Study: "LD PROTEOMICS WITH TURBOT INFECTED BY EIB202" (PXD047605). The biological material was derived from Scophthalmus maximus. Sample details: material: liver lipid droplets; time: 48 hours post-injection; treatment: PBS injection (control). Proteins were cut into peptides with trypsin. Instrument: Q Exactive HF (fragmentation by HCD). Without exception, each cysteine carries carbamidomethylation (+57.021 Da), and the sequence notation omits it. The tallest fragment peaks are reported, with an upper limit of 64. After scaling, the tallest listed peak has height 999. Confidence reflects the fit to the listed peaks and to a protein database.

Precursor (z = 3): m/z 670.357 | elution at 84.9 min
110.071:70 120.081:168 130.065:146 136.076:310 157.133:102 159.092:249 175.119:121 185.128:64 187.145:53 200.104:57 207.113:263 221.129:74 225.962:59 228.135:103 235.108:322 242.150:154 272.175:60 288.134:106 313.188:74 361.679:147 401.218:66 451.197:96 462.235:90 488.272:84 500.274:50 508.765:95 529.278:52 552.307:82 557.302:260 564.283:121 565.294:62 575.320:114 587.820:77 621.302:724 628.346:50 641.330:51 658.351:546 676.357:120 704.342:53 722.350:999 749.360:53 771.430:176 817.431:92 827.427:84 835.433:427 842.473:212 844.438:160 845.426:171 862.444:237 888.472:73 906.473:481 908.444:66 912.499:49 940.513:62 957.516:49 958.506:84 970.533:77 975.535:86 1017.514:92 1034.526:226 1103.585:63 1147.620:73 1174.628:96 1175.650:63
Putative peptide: YALNLTWLQALTGLM(ox)ER (very strong)
Mods: oxidation on M15
Chemical formula: C91H145N23O26S
Calculated mass: 2008.0452 Da
Observed mass: 2008.049 Da
Order not fixed by the main ion series: Y1-A2, L3-N4, M15-E16
Peak identities: 136.076 = immonium Y | 157.133 = internal-AL-CO | 159.092 = immonium W | 175.119 = y1 | 185.128 = internal-AL | 200.104 = internal-QA | 207.113 = a2 | 228.135 = internal-LN | 235.108 = b2 | 242.150 = internal-LQ | 288.134 = internal-TW | 313.188 = internal-LQA | 361.679 = y6++ | 401.218 = internal-LTW | 451.197 = y3 | 462.235 = b4 | 508.765 = y9-H2O++ | 529.278 = internal-TWLQ | 557.302 = b5-H2O | 564.283 = y4 | 575.320 = b5 | 621.302 = y5 | 658.351 = b6-H2O | 676.357 = b6 | 704.342 = y6-H2O | 722.350 = y6 | 817.431 = y7-H2O | 835.433 = y7 | 842.473 = y8-CH4SO | 844.438 = b7-H2O | 845.426 = b7-NH3 | 862.444 = b7 | 888.472 = y8-H2O | 906.473 = y8 | 957.516 = b8-H2O | 958.506 = b8-NH3 | 970.533 = y9-CH4SO | 975.535 = b8 | 1017.514 = y9-NH3 | 1034.526 = y9 | 1103.585 = b9 | 1147.620 = y10 | 1174.628 = b10